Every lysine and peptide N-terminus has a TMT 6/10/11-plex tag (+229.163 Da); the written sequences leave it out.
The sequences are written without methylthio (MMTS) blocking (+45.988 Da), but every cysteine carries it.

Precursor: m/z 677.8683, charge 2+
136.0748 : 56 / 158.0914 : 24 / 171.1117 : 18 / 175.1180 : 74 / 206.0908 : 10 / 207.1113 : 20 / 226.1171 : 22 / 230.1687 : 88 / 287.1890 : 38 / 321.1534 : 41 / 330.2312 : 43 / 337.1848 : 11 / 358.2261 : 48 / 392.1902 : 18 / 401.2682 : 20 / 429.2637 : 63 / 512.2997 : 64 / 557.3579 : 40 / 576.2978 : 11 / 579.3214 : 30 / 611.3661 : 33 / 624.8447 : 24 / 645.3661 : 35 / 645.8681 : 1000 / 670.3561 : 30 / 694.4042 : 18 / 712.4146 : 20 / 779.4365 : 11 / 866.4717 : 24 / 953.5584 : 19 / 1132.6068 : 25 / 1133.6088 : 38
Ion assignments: Y immonium = 136.0748 | y1-17 = 158.0914 | y1 = 175.1180 | tag ion = 230.1687 | b1 = 287.1890 | y2-17 = 321.1534 | a2 = 330.2312 | b2 = 358.2261 | y3-17 = 392.1902 | a3 = 401.2682 | b3 = 429.2637 | b4-64 = 512.2997 | b4 = 576.2978 | y5 = 579.3214 | b5-64 = 611.3661 | parent-64^2+ = 645.8681 | b6-64 = 712.4146 | y7 = 779.4365 | b9-64 = 953.5584
Putative peptide: GAAM(+15.99)VTAVAYR
Estimated confidence: 99%
Mods: oxidation on M4
Molecular formula: C56[13C]4H100N15[15N]O17S
Monoisotopic mass: 1353.7278 Da
Share of listed intensity explained: 84%
Cleavages seen: 6 of 10
Neutral mass: 1353.722 Da

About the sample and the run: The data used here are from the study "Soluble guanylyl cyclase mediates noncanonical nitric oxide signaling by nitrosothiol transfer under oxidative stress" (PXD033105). Organisms in this study: Mus musculus and Rattus norvegicus. Digestion protease: trypsin. The instrument in this experiment was Q Exactive HF.